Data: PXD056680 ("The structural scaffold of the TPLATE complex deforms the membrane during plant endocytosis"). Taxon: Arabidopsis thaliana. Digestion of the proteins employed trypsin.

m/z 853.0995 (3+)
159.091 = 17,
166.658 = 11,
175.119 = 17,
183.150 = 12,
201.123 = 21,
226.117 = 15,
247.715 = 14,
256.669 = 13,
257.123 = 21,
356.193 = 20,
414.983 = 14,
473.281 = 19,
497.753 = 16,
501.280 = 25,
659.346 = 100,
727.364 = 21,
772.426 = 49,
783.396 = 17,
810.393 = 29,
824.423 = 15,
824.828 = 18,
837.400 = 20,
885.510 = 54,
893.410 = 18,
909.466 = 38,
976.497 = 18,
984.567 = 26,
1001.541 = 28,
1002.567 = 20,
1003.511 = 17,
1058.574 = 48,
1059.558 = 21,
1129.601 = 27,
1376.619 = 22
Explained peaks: y6 = 659.346, y8 = 885.510, y7 = 772.426, b8-H2O = 909.466, b7-H2O = 810.393, y9 = 984.567, b2 = 257.123, internal-TV = 201.123, b6 = 727.364, b3 = 356.193, y4 = 473.281, y1 = 175.119
Ranking: {"[Carbamidomethyl]-AQVEELTVDEEC[Carbamidomethyl]LVLLGEIGQR": "35%", "something unlisted": "65%"}